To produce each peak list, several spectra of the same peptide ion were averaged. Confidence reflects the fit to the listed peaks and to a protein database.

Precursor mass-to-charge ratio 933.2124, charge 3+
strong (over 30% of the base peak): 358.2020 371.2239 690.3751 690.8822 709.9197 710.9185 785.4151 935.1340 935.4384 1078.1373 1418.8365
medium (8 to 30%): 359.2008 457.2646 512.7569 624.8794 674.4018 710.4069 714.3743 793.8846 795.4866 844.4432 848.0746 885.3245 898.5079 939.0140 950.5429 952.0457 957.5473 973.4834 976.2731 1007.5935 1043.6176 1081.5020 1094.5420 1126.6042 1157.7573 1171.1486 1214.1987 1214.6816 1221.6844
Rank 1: GLISPTILKPDIVAPGVDILAAWVPNK (0.90)
Modifications: none; Molecular formula: C132H217N31O35; Share of listed intensity explained: 57%; Cleavages seen: 12 of 26
Annotated peaks: 358.2020 (y3 +PNK); 457.2646 (y4 +V); 714.3743 (y6 +AW); 785.4151 (y7 +A); 898.5079 (y8 +L); 1126.6042 (y10 +DI); 690.3751 (y13++ +PGV); 1214.1987 (y23++); 371.2239 (b4); 795.4866 (b8); 624.8794 (b12++); 674.4018 (b13++ +V); 1418.8365 (b14 +A); 709.9197 (b14++); 950.5429 (b19++); 1078.1373 (b22++ +LAA); 1171.1486 (b23++ +W); 359.2008 (y3 isotope); 690.8822 (y13++ isotope); 1214.6816 (y23++ isotope)

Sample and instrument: The sample was taken from Zea mays. Fragmentation was carried out by CID.